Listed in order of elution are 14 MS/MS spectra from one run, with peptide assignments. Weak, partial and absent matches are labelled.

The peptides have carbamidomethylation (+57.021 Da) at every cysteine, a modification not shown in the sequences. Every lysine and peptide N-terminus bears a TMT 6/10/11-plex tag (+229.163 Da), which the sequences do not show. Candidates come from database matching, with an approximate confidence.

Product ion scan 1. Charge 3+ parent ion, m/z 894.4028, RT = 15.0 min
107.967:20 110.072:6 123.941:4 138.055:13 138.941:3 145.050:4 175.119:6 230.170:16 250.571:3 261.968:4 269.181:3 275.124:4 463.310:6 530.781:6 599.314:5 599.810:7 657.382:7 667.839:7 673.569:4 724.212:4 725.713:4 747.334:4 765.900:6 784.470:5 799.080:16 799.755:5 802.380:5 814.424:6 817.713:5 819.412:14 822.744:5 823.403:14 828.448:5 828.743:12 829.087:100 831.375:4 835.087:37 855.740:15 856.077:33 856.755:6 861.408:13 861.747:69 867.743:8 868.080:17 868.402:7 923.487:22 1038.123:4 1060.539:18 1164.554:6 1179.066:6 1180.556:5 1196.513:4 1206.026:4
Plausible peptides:
- S[+79.9663]SSRPCS[+79.9663]PVHHHHEGHSK, 25%
- SSS[+79.9663]RPCS[+79.9663]PVHHHHEGHSK, 20%
- SS[+79.9663]SRPCS[+79.9663]PVHHHHEGHSK, 20%
- S[+79.9663]S[+79.9663]SRPCSPVHHHHEGHSK, 5%
The peaks do not settle the modification site.
Peak labels, taking the likeliest candidate:
mz,ion
861.747,parent-H3PO4+++
923.487,y6
1060.539,y7
230.170,tag ion
657.382,y4
667.839,y9++
599.810,y8++ M+1
765.900,y11++
463.310,y2
110.072,imm. H
530.781,y7++
599.314,y8++

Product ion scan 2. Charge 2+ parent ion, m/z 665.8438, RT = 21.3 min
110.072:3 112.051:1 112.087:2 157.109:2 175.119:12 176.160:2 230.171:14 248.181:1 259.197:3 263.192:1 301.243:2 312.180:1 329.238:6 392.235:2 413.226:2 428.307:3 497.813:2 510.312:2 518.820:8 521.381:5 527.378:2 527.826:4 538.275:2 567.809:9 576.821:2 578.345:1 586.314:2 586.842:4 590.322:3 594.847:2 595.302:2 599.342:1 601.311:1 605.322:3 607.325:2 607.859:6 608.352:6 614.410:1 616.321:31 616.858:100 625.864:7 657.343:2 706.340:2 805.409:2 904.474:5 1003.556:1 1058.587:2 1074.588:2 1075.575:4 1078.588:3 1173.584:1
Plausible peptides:
- VVVSHS[+79.9663]THR, 95%
Peak labels:
mz,ion
616.858,parent-H3PO4++
230.171,tag ion
175.119,y1
329.238,b1
904.474,y8-H3PO4
110.072,imm. H
428.307,b2
301.243,a1
112.087,imm. R-NH3
805.409,y7-H3PO4
657.343,parent-NH3++
527.378,b3
706.340,y6-H3PO4
157.109,y1-H2O
1058.587,b8-H3PO4
413.226,y3
312.180,y2
614.410,b4

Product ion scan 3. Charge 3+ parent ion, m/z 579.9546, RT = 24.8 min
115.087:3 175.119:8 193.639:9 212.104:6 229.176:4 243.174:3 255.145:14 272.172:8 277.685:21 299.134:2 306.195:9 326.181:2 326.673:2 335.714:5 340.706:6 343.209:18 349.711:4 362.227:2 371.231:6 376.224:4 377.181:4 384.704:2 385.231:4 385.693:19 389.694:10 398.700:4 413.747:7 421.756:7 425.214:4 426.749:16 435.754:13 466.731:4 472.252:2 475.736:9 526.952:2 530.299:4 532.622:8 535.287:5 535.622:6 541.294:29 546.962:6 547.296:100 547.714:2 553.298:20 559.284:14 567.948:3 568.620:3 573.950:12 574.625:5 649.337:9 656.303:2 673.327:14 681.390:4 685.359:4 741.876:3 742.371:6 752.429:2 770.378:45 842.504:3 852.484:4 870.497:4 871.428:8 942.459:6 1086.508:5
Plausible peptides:
- RVS[+79.9663]GSATPNSEAPR, 99%
Peak labels:
mz,ion
547.296,parent-H3PO4+++
770.378,y7
277.685,b3-H3PO4++
385.693,y7++
343.209,y3
255.145,y2-NH3
559.284,y5
673.327,y6
435.754,b7-H3PO4++
573.950,parent-H2O+++
389.694,b5-H2O++
475.736,b7-H2O++
193.639,b1++
306.195,b4-H3PO4++
649.337,b11-H3PO4++
272.172,y2
175.119,y1
871.428,y8
942.459,y9
212.104,internal-PN
1086.508,y11
349.711,b5-H3PO4++
377.181,y7-NH3++
385.231,b6-H3PO4++
870.497,b7-H3PO4
398.700,b5++
425.214,b6-H2O++
243.174,b2++
326.673,b3++
472.252,y4
656.303,y6-NH3
326.181,y3-NH3
299.134,internal-PNS

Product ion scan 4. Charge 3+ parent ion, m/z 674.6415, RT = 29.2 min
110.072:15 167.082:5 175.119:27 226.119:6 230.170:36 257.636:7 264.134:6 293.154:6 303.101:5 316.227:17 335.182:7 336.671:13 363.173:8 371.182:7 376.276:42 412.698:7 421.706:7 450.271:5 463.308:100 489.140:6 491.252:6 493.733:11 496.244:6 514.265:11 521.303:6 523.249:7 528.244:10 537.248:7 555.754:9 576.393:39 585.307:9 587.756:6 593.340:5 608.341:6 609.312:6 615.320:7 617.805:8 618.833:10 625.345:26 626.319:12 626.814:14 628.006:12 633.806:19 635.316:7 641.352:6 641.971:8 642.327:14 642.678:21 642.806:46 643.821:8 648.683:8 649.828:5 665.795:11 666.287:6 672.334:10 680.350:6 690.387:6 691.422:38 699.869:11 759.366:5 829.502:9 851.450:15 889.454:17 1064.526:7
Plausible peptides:
- M[+15.9949]HASS[+79.9663]TGSSCDLSK, 45%
- M[+15.9949]HASST[+79.9663]GSSCDLSK, 35%
- M[+15.9949]HASSTGS[+79.9663]SCDLSK, 15%
The peaks do not settle the modification site.
Peak labels, taking the likeliest candidate:
mz,ion
463.308,y2
376.276,y1
576.393,y3
691.422,y4
230.170,tag ion
851.450,y5
110.072,imm. H
336.671,b4++
514.265,b2
493.733,b8-H3PO4++
672.334,b4
585.307,b3
421.706,b6-H3PO4++
1064.526,y8-H2O
537.248,b9-H3PO4++
371.182,b5-H3PO4++
257.636,b2++
521.303,b3-CH4SO
293.154,b3++

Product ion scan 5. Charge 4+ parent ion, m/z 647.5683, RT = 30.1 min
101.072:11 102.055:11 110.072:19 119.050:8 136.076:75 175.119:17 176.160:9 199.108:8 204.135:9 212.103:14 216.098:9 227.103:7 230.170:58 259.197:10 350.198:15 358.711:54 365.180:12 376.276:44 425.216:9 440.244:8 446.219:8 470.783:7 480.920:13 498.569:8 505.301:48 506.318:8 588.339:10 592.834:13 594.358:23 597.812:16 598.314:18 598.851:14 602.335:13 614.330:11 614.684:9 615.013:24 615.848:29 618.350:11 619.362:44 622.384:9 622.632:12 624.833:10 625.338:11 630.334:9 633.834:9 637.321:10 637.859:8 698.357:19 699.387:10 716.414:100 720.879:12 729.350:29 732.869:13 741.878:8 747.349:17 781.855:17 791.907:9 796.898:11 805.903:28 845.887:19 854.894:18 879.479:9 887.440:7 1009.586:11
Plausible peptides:
- HKSES[+79.9663]PCESQYPNEK, 98%
Peak labels:
mz,ion
716.414,y4
136.076,imm. Y
230.170,tag ion
358.711,y4++
505.301,b5-H3PO4++
619.362,y3
376.276,y1
805.903,b10-H3PO4++
698.357,b8-H3PO4++
845.887,b10-H2O++
110.072,imm. H
854.894,b10++
781.855,b9-H2O++
747.349,b8++
350.198,y4-NH3++
212.103,internal-PN
602.335,y3-NH3
101.072,imm. Q
102.055,imm. E
1009.586,b5-H3PO4
699.387,y4-NH3
633.834,b7-H3PO4++
216.098,internal-SQ
879.479,y5
741.878,b9-H3PO4++
440.244,y5++
498.569,b8+++
470.783,b4++
887.440,b11-H3PO4++

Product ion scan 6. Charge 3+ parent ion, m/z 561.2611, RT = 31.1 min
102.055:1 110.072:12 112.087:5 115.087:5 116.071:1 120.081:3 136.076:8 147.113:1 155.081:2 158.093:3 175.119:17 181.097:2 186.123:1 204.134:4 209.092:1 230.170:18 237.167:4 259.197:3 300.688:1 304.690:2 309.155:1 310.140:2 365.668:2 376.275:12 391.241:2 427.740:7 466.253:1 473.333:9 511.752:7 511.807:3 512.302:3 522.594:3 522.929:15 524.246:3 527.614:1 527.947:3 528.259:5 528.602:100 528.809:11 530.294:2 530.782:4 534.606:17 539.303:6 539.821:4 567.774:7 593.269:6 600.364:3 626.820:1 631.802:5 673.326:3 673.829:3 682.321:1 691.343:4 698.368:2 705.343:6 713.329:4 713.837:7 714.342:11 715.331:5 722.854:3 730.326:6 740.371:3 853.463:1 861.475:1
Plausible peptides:
- TGFYRHS[+79.9663]GYER, 99%
Peak labels:
mz,ion
528.602,parent-H3PO4+++
230.170,tag ion
175.119,y1
110.072,imm. H
136.076,imm. Y
427.740,b5++
730.326,y6-H3PO4
593.269,y5-H3PO4
705.343,b10-H3PO4++
112.087,imm. R-NH3
530.782,b7-H3PO4++
120.081,imm. F
524.246,y4
158.093,y1-NH3
365.668,y6-H3PO4++
698.368,b4
102.055,imm. E

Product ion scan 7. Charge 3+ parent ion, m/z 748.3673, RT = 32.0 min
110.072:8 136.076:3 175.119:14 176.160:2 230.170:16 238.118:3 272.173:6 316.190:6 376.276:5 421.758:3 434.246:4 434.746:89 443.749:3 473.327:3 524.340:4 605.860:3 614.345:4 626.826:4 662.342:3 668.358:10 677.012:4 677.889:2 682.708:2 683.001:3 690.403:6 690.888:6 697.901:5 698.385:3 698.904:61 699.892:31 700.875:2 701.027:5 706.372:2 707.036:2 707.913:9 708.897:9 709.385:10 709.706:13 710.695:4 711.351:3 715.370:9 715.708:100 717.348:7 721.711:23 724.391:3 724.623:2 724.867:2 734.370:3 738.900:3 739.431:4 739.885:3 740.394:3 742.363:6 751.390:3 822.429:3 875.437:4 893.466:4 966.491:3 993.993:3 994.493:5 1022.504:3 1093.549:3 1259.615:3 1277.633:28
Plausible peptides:
- GTSRPGT[+79.9663]PSAEAASTSSTLR, 90%
Peak labels:
mz,ion
715.708,parent-H3PO4+++
434.746,b7-H3PO4++
1277.633,y13
230.170,tag ion
175.119,y1
316.190,b4++
742.363,parent-H2O+++
893.466,y9
614.345,b4-NH3
626.826,b11-H3PO4++
1093.549,y11
822.429,y8
1259.615,y13-H2O
751.390,y7
662.342,b12-H3PO4++
1022.504,y10
734.370,y7-NH3

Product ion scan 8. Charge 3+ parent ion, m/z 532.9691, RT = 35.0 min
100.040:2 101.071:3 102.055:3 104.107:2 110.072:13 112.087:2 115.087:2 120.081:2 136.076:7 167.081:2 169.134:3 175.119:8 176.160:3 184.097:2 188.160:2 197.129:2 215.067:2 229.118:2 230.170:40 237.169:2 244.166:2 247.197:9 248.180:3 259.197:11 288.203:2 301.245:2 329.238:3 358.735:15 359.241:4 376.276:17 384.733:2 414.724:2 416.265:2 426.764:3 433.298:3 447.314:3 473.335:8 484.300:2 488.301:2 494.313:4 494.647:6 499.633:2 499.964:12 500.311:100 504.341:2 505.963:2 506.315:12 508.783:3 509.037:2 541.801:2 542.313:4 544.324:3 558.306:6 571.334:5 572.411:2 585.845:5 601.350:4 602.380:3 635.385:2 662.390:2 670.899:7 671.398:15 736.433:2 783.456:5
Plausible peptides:
- VSGAGLS[+79.9663]PSRK, 95%
Peak labels:
mz,ion
500.311,parent-H3PO4+++
230.170,tag ion
376.276,y1
358.735,y4++
585.845,y10-H3PO4++
783.456,b7-H3PO4
601.350,b5
329.238,b1
544.324,b4
602.380,y3-NH3
301.245,a1
112.087,imm. R-NH3
416.265,b2

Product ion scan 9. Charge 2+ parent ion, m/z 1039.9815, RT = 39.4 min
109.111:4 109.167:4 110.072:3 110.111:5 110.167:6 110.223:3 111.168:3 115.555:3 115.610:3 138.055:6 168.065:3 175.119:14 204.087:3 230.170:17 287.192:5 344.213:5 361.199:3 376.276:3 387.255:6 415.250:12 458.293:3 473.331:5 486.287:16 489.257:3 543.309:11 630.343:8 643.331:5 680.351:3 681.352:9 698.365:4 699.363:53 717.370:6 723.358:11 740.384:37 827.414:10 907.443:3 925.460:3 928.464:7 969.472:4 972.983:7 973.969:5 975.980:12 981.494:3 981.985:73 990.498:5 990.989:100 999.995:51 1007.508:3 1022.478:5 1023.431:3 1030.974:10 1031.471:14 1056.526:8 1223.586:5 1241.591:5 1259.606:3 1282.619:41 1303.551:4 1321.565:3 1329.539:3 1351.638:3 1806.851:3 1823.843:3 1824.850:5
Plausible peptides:
- GGAAGSS[+79.9663]PEQTSPPGGAWR, 99%
Peak labels:
mz,ion
990.989,parent-H3PO4++
699.363,b7-H3PO4
1282.619,y12
740.384,y7
230.170,tag ion
486.287,b4
175.119,y1
1031.471,parent-NH3++
415.250,b3
723.358,y7-NH3
543.309,b5
1030.974,parent-H2O++
827.414,y8
630.343,b6
1056.526,y10
928.464,y9
387.255,a3
1241.591,b12-H3PO4
344.213,b2
287.192,b1
643.331,y6
1023.431,b9
1321.565,b12-H2O
458.293,a4
489.257,y4
1351.638,y13-H3PO4
925.460,b9-H3PO4
1806.851,b18-H3PO4
361.199,y2

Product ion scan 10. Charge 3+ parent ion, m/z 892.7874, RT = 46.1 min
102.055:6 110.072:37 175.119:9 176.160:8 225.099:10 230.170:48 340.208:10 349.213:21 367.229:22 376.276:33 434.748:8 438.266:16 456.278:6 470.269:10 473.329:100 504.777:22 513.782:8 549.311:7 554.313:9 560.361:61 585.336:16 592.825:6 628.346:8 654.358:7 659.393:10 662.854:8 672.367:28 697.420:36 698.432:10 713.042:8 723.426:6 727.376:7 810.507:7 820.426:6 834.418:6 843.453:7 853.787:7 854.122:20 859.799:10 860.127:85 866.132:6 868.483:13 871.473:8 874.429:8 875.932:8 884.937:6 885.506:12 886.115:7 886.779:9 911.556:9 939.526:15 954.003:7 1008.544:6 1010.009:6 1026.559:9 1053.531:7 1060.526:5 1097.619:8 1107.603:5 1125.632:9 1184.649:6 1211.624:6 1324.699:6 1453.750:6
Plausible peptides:
- HAFSPVASVES[+79.9663]ASGETLHSPK, 98%
Peak labels:
mz,ion
473.329,y2
860.127,parent-H3PO4+++
560.361,y3
230.170,tag ion
110.072,imm. H
697.420,y4
376.276,y1
672.367,b4
504.777,b8-H2O++
367.229,b1
349.213,y4++
438.266,b2
585.336,b3
939.526,b7
868.483,b6
225.099,internal-HS
470.269,b7++
340.208,y4-H2O++
554.313,b9-H2O++
1125.632,b9
886.779,parent-H2O+++
911.556,y6
1026.559,b8
434.748,b6++
513.782,b8++
662.854,y11-H3PO4++
628.346,y10++
1097.619,y8
810.507,y5
549.311,y8++
1053.531,b19-H3PO4++
654.358,b4-H2O
954.003,y17-H3PO4++
727.376,y12-H3PO4++
884.937,b16-H3PO4++
834.418,b15-H3PO4++
1184.649,y9
1010.009,b18-H3PO4++
1008.544,b8-H2O
820.426,y14-H3PO4++
1453.750,y12-H3PO4
456.278,y6++
592.825,y9++
102.055,imm. E
1324.699,y11-H3PO4

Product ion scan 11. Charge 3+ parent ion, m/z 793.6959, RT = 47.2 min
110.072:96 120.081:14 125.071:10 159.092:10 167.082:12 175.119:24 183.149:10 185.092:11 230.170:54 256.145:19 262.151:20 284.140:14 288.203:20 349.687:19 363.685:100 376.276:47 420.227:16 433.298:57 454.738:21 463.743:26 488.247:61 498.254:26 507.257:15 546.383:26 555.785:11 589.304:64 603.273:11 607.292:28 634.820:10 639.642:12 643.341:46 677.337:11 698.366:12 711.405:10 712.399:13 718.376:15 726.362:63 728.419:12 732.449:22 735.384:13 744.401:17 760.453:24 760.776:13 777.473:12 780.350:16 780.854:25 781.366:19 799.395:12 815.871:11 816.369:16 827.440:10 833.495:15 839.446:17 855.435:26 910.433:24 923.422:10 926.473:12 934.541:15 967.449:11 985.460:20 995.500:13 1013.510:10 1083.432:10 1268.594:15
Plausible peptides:
- ETEHISSPWGESS[+79.9663]PEELR, 80%
- ETEHISSPWGES[+79.9663]SPEELR, 20%
The peaks do not settle the modification site.
Peak labels, taking the likeliest candidate:
mz,ion
363.685,b4++
110.072,imm. H
589.304,b3
726.362,b4
230.170,tag ion
643.341,y5
498.254,b7-H2O++
463.743,b6++
175.119,y1
454.738,b6-H2O++
288.203,y2
985.460,y9-H3PO4
256.145,internal-PW-CO
839.446,b5
420.227,b5++
507.257,b7++
1268.594,y11-H3PO4
284.140,internal-PW
995.500,b7-H2O
167.082,internal-SP-H2O
926.473,b6
799.395,y7-H3PO4
698.366,a4
185.092,internal-SP
677.337,b10++
555.785,b8++
1083.432,y9
159.092,imm. W
1013.510,b7

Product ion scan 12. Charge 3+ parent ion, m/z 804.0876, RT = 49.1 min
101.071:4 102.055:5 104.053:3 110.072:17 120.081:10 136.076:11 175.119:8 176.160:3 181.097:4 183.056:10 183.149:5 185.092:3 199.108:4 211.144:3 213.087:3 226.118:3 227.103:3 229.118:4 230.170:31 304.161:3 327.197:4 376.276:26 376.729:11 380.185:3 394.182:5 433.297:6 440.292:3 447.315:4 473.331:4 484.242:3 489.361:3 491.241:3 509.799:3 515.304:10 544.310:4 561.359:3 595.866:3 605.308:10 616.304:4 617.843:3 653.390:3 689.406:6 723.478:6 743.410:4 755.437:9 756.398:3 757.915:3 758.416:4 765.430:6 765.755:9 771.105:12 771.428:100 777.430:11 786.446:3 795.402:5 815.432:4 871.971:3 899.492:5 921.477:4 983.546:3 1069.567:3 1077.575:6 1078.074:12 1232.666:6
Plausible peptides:
- GLDVESYES[+79.9663]LERPLHK, 80%
- GLDVES[+79.9663]YESLERPLHK, 5%
The peaks do not settle the modification site.
Peak labels, taking the likeliest candidate:
mz,ion
771.428,parent-H3PO4+++
230.170,tag ion
376.276,y1
110.072,imm. H
136.076,imm. Y
515.304,b3
723.478,y4
795.402,b12-H3PO4++
102.055,imm. E
899.492,y13-H3PO4++
743.410,b5
440.292,y5++
561.359,y7++
595.866,y8-H3PO4++

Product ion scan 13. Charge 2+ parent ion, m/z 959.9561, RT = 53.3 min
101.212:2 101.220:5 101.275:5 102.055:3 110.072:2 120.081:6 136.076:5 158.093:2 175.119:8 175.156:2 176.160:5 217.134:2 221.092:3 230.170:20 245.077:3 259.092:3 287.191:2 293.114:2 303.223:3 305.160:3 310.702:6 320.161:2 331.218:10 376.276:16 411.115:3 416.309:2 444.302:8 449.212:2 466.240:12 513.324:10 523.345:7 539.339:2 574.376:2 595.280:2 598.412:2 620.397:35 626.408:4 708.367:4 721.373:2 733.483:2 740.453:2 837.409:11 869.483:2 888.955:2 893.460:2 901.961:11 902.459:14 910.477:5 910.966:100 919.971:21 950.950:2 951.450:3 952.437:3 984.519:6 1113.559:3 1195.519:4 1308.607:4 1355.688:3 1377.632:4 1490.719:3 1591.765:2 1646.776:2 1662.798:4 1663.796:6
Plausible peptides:
- TLS[+79.9663]INEDEIEGSFR, 99%
Peak labels:
mz,ion
910.966,parent-H3PO4++
230.170,tag ion
466.240,y4
837.409,y7
513.324,b3-H3PO4
331.218,b1
175.119,y1
444.302,b2
120.081,imm. F
984.519,b7-H3PO4
1377.632,y12-H3PO4
1195.519,y10
626.408,b4-H3PO4
708.367,y6
1308.607,y11
102.055,imm. E
303.223,a1
952.437,y8
245.077,internal-ED
1490.719,y13-H3PO4
1113.559,b8-H3PO4
951.450,parent-H2O++ M+1
1355.688,b10-H3PO4
305.160,y2-NH3
950.950,parent-H2O++
449.212,y4-NH3
595.280,y5
416.309,a2
158.093,y1-NH3
740.453,b5-H3PO4

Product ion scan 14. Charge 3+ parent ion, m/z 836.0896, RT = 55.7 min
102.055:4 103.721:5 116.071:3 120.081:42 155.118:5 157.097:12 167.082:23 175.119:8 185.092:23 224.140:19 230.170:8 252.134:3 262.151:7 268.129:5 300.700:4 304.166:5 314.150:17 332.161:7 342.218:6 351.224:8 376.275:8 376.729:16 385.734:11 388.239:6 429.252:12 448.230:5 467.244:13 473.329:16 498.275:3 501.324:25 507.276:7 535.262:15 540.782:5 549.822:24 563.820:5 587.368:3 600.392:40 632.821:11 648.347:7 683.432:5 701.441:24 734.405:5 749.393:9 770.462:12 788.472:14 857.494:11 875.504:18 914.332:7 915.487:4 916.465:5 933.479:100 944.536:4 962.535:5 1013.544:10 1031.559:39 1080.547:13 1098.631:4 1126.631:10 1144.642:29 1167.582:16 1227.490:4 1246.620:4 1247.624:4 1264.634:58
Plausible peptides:
- SALVTSSSS[+79.9663]LPSFPSTLSWSR, 95%
Peak labels:
mz,ion
933.479,y8
1264.634,y11
120.081,imm. F
600.392,b4
1031.559,b9-H3PO4
1144.642,b10-H3PO4
501.324,b3
701.441,b5
185.092,internal-PS
167.082,internal-PS-H2O
875.504,b7
314.150,internal-PSF-H2O
473.329,a3
1167.582,y10
535.262,y4
788.472,b6
1080.547,y9
467.244,y8++
770.462,b6-H2O
157.097,internal-PS-CO
857.494,b7-H2O
632.821,y11++
749.393,y6
230.170,tag ion
175.119,y1
648.347,y5
262.151,y2
332.161,internal-PSF
388.239,b2
540.782,y9++
448.230,y3
962.535,b8
683.432,b5-H2O
1247.624,y11-H2O M+1
1246.620,y11-H2O

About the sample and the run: This one is from Mus musculus. Sample conditions: material: liver; extract: phosphopeptides (IMAC enrichment). Cleaved with trypsin. Instrument = Q Exactive Plus; fragmentation = HCD.